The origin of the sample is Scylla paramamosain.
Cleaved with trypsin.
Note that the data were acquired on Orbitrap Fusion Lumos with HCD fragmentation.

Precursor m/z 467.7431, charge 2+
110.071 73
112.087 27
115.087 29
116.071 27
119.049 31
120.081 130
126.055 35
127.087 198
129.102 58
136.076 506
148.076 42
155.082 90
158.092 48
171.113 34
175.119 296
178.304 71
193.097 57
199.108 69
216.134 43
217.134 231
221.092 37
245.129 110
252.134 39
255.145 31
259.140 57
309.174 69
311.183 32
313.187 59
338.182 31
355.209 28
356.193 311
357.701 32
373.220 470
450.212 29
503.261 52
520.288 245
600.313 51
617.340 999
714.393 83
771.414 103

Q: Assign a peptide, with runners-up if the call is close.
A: YGPPFPTR
Probability correct: 99%

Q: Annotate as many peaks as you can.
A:
| m/z | ion |
|---|---|
| 617.340 | y5 |
| 136.076 | imm Y |
| 373.220 | y3 |
| 356.193 | y3-NH3 |
| 175.119 | y1 |
| 520.288 | y4 |
| 217.134 | int PF-CO |
| 127.087 | int GP-CO |
| 120.081 | imm F |
| 245.129 | int PF |
| 771.414 | y7 |
| 155.082 | int GP |
| 714.393 | y6 |
| 309.174 | y5++ |
| 199.108 | int PT |
| 259.140 | y2-NH3 |
| 193.097 | a2 |
| 503.261 | y4-NH3 |
| 600.313 | y5-NH3 |
| 158.092 | y1-NH3 |
| 252.134 | y4-NH3++ |
| 221.092 | b2 |
| 171.113 | int PT-CO |
| 357.701 | y6++ |
| 355.209 | y3-H2O |
| 112.087 | imm R-NH3 |

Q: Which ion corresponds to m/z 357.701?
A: That's y6++ at m/z 357.701, in other words the last 6 residues (PPFPTR), charge 2+.